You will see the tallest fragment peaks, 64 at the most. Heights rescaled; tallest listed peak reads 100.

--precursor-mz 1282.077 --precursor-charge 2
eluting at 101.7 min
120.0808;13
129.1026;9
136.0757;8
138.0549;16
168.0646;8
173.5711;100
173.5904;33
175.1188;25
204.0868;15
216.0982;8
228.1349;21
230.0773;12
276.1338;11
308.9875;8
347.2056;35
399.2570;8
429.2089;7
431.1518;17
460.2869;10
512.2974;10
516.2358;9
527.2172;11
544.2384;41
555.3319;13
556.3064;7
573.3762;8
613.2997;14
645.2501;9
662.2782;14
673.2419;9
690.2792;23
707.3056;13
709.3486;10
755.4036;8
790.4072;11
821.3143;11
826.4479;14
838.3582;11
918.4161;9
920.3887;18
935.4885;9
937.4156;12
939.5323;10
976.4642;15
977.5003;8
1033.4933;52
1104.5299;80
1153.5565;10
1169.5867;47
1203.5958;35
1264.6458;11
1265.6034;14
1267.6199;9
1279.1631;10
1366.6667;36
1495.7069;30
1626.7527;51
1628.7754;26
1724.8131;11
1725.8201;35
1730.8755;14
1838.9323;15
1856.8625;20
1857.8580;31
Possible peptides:
* DNSNLYMVMEYVAGGEMFSHLR	99%
PTMs: none
Formula: C111H167N29O35S3
Share of listed intensity explained: 52%
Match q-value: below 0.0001
Taxon: Mus musculus
Interpreted peaks: 175.12 -> y1 | 512.30 -> y4 | 790.41 -> y6 | 976.46 -> y8 | 1033.49 -> y9 | 1104.53 -> y10 | 1203.60 -> y11 | 1366.67 -> y12 | 1495.71 -> y13 | 1626.75 -> y14 | 1725.82 -> y15 | 1856.86 -> y16 | 230.08 -> b2 | 431.15 -> b4 | 544.24 -> b5 | 707.31 -> b6 | 937.42 -> b8 | 527.22 -> b5-NH3 | 690.28 -> b6-NH3 | 821.31 -> b7-NH3 | 920.39 -> b8-NH3 | 228.13 -> int. NL | 429.21 -> int. NSNL | 120.08 -> Imm-F | 136.08 -> Imm-Y | 1857.86 -> y16 isotope

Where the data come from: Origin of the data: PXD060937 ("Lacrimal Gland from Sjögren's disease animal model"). The sample derives from Mus musculus. Sample conditions: material: lacrimal gland; strain: NOR/LtJ (NOD-derived); health: Sjögren's disease model (dry eye); time: 38 weeks of age; extract: urea lysate, S-Trap tryptic digest. Proteins were digested with trypsin. Fragmentation was carried out by HCD, with Orbitrap Fusion ETD as the instrument.